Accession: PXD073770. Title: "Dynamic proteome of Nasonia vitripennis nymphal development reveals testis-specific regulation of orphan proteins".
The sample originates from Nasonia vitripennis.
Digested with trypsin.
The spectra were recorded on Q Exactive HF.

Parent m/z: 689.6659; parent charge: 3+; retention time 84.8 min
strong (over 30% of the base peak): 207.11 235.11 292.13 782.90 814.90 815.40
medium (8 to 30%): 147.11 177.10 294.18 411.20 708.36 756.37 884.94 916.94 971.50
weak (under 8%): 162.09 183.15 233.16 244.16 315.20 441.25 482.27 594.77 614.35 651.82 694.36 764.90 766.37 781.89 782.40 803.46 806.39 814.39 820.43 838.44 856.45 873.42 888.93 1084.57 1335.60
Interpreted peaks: 147.11 -> y1, 207.11 -> a2, 235.11 -> b2, 292.13 -> b3, 294.18 -> y2, 441.25 -> y3, 482.27 -> PLDR internal, 756.37 -> y5, 766.37 -> y11^2, 782.90 -> y12-CH4SO^2, 806.39 -> y12-NH3^2, 814.90 -> y12^2, 815.40 -> y12^2+i, 884.94 -> y14-CH4SO^2, 916.94 -> y14^2
Best hit: SFGFPLDRPM[Oxidation]FPW[Dioxidation]FFK, 85%
Mods: oxidation on M10 and dioxidation on W13
Monoisotopic mass: 2065.9760 Da
Precursor mass error: -0.1 ppm
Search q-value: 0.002
Measured neutral mass: 2065.976 Da
Residues the ladder does not order: S1-F2, L6-F11, P12-W13